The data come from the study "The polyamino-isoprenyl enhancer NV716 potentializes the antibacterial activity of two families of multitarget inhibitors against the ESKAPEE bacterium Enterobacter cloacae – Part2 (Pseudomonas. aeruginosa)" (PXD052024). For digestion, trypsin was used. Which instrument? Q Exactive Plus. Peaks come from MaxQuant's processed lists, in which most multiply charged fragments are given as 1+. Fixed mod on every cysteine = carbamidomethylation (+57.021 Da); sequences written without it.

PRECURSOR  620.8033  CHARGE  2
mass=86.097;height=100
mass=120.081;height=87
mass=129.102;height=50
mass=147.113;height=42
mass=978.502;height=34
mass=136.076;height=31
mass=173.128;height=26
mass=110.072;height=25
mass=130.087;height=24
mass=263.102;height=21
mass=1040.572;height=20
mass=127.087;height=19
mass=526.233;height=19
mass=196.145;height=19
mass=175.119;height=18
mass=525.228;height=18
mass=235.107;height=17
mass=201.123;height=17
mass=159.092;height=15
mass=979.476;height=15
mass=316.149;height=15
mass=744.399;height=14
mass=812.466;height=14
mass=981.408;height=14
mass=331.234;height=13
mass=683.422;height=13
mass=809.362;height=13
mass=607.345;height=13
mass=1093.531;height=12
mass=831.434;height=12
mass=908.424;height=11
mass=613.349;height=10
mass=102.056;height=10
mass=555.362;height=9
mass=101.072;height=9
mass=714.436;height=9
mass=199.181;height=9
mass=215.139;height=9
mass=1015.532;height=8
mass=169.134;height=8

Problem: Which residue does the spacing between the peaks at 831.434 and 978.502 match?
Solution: The gap amounts to 147.068; the matching residue is phenylalanine (F) at residue mass 147.068.

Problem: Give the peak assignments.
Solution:
147.11	y1 +K
331.23	y3 +AI
607.35	y5 +FE
744.40	y6 +H
831.43	y7 +S
978.50	y8 +F
1093.53	y9 +D
263.10	b2 +FD
981.41	b8
129.10	y1-H2O
130.09	y1-NH3
235.11	a2
86.10	imm(L/I)
102.06	imm(E)
110.07	imm(H)
120.08	imm(F)

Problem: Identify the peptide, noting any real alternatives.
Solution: FDFSHFEAIK (confidence 99%)

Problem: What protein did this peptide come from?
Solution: Alanine--tRNA ligase (alaS, Q9I553), residues 594 to 603.

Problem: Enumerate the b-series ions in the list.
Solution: b2 and b8.

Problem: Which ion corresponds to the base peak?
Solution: The annotation at m/z 86.097 is imm(L/I), which stands for the immonium ion of leucine or isoleucine.